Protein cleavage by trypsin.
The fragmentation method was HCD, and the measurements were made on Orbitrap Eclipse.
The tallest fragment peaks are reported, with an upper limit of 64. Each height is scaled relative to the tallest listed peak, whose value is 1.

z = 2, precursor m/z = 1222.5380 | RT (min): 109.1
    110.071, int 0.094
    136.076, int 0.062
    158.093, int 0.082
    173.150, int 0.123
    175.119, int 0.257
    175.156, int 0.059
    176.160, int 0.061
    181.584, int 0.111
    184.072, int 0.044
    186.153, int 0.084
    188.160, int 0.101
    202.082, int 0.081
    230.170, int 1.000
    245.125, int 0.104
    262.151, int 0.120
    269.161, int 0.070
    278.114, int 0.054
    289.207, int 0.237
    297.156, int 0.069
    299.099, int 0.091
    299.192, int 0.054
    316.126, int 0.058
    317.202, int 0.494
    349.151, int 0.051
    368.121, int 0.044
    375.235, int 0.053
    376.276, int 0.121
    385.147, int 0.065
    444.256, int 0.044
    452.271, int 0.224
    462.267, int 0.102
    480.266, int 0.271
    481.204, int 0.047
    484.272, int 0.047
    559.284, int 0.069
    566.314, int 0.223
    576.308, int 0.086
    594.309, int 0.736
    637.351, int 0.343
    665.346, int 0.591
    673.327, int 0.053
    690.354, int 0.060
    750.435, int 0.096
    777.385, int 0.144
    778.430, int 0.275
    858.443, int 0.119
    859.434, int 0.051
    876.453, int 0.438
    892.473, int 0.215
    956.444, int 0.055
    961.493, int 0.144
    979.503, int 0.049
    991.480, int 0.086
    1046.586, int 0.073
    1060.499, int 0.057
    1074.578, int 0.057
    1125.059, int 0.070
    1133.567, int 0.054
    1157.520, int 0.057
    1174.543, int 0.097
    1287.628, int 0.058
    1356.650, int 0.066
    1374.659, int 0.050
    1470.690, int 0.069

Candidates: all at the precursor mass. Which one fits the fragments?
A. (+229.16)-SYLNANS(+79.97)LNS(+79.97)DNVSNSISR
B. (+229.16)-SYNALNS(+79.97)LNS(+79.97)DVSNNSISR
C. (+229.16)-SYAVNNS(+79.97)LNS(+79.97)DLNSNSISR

Choice B, (+229.16)-SYNALNS(+79.97)LNS(+79.97)DVSNNSISR. Match counts for b and y ions: 11 for A, 15 for B and 8 for C.

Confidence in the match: very high
Marked peaks: [(230.170, "whole tag"), (594.309, "b3"), (665.346, "b4"), (317.202, "b1"), (876.453, "y8"), (637.351, "a4"), (778.430, "b5"), (480.266, "b2"), (175.119, "y1"), (289.207, "a1"), (452.271, "a2"), (566.314, "a3"), (892.473, "b6"), (961.493, "b7-H3PO4"), (777.385, "y7"), (262.151, "y2"), (858.443, "y8-H2O"), (245.125, "y2-NH3"), (462.267, "y4"), (1174.543, "y11-H3PO4"), (750.435, "a5"), (991.480, "y9"), (576.308, "y5"), (158.093, "y1-NH3"), (202.082, "SN internal"), (559.284, "y5-NH3"), (136.076, "Y immonium"), (690.354, "y6"), (1287.628, "y12-H3PO4"), (316.126, "SNN internal"), (1074.578, "b8-H3PO4"), (1060.499, "y10-H3PO4"), (278.114, "YN internal"), (375.235, "y3"), (673.327, "y6-NH3"), (859.434, "y8-NH3"), (349.151, "YNA internal"), (444.256, "y4-H2O"), (184.072, "SN-H2O internal")]